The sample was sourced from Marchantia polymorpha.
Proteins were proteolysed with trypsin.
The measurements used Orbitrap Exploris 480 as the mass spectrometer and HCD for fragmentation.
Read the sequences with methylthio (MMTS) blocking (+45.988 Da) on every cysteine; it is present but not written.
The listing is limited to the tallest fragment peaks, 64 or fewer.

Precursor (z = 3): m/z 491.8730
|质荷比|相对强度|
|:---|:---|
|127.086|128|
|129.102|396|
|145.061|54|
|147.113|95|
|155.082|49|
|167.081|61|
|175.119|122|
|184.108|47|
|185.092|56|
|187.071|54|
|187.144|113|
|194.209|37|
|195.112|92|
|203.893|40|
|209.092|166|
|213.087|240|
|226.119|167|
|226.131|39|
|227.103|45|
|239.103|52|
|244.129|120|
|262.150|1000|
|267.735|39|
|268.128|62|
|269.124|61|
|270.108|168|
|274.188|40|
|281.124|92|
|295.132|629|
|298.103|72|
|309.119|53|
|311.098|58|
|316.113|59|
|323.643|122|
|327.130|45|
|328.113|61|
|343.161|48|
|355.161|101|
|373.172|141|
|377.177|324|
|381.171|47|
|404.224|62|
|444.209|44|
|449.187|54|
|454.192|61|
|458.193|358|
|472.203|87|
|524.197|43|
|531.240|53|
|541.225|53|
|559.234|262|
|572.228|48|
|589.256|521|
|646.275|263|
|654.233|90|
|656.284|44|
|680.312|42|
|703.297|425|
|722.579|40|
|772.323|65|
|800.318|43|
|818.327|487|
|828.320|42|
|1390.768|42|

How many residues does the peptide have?
14 amino acid residues.

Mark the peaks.
175.119 y1 +R | 262.150 y2 +S | 377.177 y3 +D | 589.256 y5 +PD | 295.132 y5^2 | 646.275 y6 +G | 323.643 y6^2 | 703.297 y7 +G | 818.327 y8 +N(+0.98) | 458.193 y9^2 +P | 244.129 b2 +DK | 373.172 b3 +E | 559.234 b5 +GE | 656.284 b6 +P | 572.228 y5-NH3 | 800.318 y8-H2O | 449.187 y9-H2O^2 | 226.119 b2-H2O | 227.103 b2-NH3 | 355.161 b3-H2O | 541.225 b5-H2O | 531.240 a5 | 127.086 internal GP-CO | 155.082 internal GP | 185.092 internal PN(+0.98)-CO | 187.071 internal EG | 213.087 internal PN(+0.98) | 270.108 internal PN(+0.98)G | 298.103 internal EGE-H2O | 316.113 internal EGE | 327.130 internal PN(+0.98)GG | 328.113 internal PDD | 444.209 internal KEGE

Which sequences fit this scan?
DKEGEPN(+0.98)GGPDDSR
Conf.: 99%

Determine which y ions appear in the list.
y1, y2, y3, y5, y6, y7, y8 and y9.

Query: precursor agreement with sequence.
Using the theoretical m/z of 491.8745, one obtains an error of -3.0 ppm.

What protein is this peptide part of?
Uncharacterized protein (Mp_6g00580, A0AAF6BM42), residues 171 to 184 (not unique: other genes encoding it, 1).

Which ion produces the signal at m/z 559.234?
The identity of the m/z 559.234 peak is b5: the first 5 residues (DKEGE), charge 1+.